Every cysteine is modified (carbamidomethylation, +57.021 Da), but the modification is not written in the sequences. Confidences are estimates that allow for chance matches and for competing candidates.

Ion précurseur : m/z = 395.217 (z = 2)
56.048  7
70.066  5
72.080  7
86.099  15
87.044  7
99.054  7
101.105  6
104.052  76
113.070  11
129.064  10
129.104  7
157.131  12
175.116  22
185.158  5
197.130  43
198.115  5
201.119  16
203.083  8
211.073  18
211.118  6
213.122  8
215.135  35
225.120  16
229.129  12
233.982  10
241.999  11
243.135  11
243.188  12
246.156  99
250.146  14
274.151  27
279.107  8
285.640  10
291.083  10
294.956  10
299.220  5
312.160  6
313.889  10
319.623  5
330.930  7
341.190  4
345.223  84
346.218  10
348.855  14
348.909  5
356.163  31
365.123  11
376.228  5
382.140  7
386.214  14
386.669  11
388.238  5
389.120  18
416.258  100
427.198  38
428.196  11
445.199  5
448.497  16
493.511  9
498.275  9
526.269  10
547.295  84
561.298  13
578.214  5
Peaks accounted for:
ion	m/z
y1 +R	175.116
y2 +A	246.156
y3 +V	345.223
y4 +A	416.258
y5 +M	547.295
y5(2+)	274.151
b2 +EL	243.135
b4 +MA	445.199
y2-17	229.129
b2-18	225.120
b3-18	356.163
b4-18	427.198
b5-18	526.269
a2	215.135
precursor-18(2+)	386.214
int. MA	203.083
immonium V	72.080
immonium L/I	86.099
immonium M	104.052
Putative peptide: ELMAVAR
ID confidence: 99%
Other possibilities: -
Explained intensity: 61%
Neutral mass: 788.419 Da

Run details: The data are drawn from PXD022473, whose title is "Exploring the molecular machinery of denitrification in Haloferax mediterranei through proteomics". Biological source: Haloferax mediterranei ATCC 33500. The sample: strain: R-4 (ATCC 33500); material: membrane fraction (detergent micelles); genotype: wild type; treatment: anaerobic with 50 mM nitrate (denitrifying); time: 6 days anaerobic incubation; medium: 20% salt water with 0.5% yeast extract; extract: Triton X-100 solubilised membrane proteins; method: reversed-phase peptide LC, positive ESI QTOF, Auto MS/MS. Enzymatic digestion was performed using trypsin. Dissociation method: CID.